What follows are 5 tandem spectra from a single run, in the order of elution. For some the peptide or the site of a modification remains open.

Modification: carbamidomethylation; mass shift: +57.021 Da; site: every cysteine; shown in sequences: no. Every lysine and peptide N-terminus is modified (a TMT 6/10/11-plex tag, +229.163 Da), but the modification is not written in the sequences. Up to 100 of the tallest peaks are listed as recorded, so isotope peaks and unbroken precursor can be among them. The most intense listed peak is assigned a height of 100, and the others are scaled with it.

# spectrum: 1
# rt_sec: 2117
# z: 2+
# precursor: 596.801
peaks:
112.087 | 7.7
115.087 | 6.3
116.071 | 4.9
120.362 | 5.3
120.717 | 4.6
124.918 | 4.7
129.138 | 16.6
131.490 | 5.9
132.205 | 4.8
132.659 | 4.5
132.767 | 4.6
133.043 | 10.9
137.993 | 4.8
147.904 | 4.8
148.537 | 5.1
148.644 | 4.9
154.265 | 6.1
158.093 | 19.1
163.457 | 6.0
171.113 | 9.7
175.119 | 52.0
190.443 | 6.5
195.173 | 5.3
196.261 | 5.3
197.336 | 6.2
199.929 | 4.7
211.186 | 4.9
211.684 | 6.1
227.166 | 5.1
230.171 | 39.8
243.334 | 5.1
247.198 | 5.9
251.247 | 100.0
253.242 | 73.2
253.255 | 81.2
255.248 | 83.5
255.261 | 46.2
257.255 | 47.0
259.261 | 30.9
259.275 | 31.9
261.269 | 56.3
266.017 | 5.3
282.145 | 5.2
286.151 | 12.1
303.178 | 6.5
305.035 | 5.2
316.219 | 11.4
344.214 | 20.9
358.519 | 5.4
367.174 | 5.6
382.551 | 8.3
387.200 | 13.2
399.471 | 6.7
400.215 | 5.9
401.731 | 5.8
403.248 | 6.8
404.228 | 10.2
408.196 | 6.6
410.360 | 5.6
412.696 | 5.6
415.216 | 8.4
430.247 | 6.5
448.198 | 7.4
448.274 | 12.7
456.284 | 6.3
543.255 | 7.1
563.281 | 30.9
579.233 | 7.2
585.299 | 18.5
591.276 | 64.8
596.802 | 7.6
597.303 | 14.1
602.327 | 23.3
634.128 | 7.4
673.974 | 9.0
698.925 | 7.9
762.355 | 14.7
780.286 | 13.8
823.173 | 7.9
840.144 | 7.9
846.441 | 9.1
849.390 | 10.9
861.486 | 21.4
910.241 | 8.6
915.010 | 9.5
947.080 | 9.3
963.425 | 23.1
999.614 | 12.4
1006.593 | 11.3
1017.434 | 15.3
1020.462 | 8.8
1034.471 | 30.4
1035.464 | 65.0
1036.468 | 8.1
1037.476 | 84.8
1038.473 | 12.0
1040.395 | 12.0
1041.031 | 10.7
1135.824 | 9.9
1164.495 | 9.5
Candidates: {"NSCPTTGAR": "85%"}
Theoretical neutral mass: 1191.5869 Da
Share of listed intensity explained: 24%
Taxon: Mytilus galloprovincialis
Precursor neutral mass: 1191.587 Da
Explained peaks:
imm(R-NH3) 112.087
reporter ion 129.138
imm(C(cam)) 133.043
y1-NH3 158.093
y1 175.119
whole tag 230.171
y3-NH3 286.151
y3 303.178
a1 316.219
b1 344.214
y4-NH3 387.200
a2 403.248
y4 404.228
a3 563.281
y6-NH3 585.299
b3 591.276
precursor²⁺ 596.802
y6 602.327
y7 762.355
y8 849.390

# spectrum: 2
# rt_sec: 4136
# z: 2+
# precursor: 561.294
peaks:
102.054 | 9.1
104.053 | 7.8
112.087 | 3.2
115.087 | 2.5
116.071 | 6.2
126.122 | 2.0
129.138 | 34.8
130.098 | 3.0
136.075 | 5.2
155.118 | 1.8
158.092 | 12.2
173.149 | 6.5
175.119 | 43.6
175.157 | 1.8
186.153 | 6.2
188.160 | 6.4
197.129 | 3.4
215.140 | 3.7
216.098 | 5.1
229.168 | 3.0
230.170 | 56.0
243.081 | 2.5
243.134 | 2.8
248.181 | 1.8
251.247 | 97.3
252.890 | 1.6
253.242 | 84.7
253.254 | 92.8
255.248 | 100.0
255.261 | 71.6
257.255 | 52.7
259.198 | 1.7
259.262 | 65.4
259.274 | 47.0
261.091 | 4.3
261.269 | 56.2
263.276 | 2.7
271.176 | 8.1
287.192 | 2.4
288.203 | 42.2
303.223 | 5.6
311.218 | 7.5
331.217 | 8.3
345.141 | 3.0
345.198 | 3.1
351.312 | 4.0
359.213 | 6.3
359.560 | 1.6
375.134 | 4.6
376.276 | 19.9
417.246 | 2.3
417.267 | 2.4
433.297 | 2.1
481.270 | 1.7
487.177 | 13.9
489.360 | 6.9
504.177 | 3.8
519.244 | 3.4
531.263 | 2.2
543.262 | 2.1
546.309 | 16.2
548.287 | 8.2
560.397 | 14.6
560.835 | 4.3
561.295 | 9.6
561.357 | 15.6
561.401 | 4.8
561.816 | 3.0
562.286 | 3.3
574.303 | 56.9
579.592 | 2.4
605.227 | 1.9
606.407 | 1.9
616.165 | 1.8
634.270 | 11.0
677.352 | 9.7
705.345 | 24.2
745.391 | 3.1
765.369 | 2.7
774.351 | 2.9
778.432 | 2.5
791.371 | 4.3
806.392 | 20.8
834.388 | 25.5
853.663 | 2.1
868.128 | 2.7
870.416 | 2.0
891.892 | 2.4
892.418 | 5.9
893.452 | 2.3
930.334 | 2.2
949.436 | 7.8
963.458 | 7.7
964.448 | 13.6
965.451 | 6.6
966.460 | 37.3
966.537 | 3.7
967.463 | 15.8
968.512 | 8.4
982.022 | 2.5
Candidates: {"TNEMEIR": "75%"}
Precursor neutral mass: 1120.573 Da
Explained peaks:
imm(E) 102.054
imm(M) 104.053
imm(R-NH3) 112.087
reporter ion 126.122
reporter ion 129.138
y1-NH3 158.092
y1 175.119
whole tag 230.170
y2-NH3 271.176
y2 288.203
a1 303.223
b1 331.217
internal NEM 375.134
y3 417.246
a2 417.267
internal NEME 504.177
y4-NH3 531.263
a3 546.309
y4 548.287
precursor²⁺ 561.295
b3 574.303
a4 677.352
b4 705.345
y6-NH3 774.351
y6 791.371
a5 806.392
b5 834.388

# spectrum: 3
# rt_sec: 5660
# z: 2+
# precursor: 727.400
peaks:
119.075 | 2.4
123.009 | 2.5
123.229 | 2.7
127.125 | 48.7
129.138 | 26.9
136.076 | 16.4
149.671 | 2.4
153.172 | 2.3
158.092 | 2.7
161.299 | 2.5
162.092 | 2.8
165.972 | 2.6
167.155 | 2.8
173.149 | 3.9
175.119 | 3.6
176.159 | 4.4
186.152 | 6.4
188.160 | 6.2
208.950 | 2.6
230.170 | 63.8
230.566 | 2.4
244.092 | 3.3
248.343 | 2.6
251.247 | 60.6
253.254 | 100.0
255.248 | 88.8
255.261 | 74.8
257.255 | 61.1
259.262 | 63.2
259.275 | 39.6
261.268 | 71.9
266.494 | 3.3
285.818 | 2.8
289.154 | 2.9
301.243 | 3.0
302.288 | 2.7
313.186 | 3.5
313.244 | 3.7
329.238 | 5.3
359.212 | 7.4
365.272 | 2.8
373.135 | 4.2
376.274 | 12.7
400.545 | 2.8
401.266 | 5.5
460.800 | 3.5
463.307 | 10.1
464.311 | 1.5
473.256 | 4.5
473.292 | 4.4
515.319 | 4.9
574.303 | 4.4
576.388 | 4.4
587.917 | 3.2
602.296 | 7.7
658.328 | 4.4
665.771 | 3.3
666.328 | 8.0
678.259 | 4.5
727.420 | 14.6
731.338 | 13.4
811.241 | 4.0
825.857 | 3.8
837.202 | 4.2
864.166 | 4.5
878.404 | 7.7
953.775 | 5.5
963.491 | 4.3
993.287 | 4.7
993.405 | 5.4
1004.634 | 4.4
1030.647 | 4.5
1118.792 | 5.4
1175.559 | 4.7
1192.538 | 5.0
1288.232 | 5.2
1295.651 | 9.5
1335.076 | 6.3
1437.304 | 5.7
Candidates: {"ENEEFISK": "85%"}
Theoretical neutral mass: 1452.7866 Da
Share of listed intensity explained: 21%
Taxon: Mytilus galloprovincialis
Precursor neutral mass: 1452.785 Da
Explained peaks:
reporter ion 127.125
reporter ion 129.138
whole tag 230.170
b1 359.212
y1 376.274
y2 463.307
y2 M+1 464.311
b2 473.256
a3 574.303
y3 576.388
b3 602.296
b4 731.338
b5 878.404

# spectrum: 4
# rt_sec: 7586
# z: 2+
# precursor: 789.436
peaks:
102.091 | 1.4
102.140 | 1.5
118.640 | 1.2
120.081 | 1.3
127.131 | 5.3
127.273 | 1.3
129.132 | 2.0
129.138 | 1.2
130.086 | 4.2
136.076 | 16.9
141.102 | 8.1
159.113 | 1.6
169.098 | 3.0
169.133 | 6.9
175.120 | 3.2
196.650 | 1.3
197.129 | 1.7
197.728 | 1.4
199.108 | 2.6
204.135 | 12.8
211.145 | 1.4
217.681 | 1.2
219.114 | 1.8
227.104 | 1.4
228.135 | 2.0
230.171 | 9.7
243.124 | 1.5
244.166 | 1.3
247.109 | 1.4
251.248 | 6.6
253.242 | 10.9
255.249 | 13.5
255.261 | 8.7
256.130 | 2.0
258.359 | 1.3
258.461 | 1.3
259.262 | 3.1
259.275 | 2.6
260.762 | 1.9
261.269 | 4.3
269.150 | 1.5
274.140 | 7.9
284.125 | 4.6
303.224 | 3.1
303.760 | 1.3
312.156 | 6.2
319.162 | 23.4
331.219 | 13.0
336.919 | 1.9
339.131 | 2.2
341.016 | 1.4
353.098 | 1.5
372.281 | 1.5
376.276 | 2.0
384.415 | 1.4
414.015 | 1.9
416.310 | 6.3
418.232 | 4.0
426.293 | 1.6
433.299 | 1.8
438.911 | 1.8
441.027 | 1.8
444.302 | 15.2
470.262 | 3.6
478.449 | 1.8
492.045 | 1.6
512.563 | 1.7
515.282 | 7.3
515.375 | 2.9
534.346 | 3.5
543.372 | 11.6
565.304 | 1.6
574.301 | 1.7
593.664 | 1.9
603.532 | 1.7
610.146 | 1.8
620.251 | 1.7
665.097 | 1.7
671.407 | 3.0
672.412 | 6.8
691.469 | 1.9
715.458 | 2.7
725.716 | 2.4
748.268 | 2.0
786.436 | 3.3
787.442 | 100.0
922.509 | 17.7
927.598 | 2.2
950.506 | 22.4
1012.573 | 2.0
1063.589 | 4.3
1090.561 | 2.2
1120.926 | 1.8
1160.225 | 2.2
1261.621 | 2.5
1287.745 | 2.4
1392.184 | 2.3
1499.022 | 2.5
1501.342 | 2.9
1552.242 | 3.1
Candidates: no reliable match
Precursor neutral mass: 1576.857 Da

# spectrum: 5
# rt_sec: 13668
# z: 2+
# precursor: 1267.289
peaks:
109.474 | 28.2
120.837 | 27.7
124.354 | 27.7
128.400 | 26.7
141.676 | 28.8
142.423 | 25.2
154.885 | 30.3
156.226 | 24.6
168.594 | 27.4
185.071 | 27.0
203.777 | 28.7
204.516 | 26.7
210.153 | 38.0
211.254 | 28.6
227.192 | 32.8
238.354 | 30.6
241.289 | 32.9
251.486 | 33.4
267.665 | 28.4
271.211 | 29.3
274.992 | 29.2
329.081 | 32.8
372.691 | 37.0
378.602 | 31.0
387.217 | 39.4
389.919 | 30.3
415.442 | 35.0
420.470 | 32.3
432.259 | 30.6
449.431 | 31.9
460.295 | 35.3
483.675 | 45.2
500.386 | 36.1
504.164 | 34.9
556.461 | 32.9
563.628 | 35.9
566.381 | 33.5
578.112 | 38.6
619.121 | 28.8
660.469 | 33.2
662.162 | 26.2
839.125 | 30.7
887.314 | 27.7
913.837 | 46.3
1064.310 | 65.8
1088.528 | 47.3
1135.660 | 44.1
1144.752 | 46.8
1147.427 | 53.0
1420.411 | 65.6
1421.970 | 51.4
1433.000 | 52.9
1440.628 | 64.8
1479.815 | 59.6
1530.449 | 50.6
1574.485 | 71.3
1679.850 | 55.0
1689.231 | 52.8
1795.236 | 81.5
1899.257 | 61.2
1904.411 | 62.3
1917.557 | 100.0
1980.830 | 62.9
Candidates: unknown
Precursor neutral mass: 2532.563 Da

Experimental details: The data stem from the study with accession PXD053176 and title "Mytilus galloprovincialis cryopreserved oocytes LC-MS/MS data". Sample: Mytilus galloprovincialis. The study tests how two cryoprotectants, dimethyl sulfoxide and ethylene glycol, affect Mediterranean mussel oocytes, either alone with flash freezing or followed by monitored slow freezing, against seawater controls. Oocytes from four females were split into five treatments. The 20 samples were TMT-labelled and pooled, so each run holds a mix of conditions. Sample conditions: material: oocytes; multiplexed conditions: seawater control, DMSO 1.5 M, ethylene glycol 1.5 M, each cryoprotectant with flash freezing or monitored slow freezing; fraction: 2. Digestion of the proteins employed trypsin. Which instrument? LTQ Orbitrap Elite.